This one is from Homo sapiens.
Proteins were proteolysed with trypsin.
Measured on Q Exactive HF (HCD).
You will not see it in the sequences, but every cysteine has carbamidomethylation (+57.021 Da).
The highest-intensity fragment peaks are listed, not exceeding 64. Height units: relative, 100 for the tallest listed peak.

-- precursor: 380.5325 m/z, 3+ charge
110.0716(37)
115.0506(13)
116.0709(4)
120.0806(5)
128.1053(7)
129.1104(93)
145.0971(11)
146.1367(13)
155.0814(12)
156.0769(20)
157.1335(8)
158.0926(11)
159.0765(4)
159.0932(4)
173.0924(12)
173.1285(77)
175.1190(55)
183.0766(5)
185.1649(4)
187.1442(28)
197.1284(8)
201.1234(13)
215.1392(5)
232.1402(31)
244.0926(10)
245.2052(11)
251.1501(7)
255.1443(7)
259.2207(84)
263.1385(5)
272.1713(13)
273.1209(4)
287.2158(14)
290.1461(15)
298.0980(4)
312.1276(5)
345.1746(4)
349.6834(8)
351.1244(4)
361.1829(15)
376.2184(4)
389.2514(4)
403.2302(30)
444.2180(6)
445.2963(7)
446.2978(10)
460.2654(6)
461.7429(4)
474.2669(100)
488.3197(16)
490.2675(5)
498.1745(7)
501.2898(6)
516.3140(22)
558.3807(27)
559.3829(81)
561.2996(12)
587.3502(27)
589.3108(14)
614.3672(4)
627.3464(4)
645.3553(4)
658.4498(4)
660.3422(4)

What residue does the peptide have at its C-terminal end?
R, arginine.

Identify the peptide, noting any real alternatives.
{"EAQLHASLDR": "99%"}

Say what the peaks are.
175.12 y1+, 290.15 y2+, 403.23 y3+, 490.27 y4+, 561.30 y5+, 349.68 y6++, 158.09 y1-NH3+, 273.12 y2-NH3+, 461.74 y8-NH3++, 183.08 b2-H2O+, 173.09 a2+, 110.07 H immonium

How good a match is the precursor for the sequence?
The m/z calculates to 380.5316, so the error is +2.3 ppm.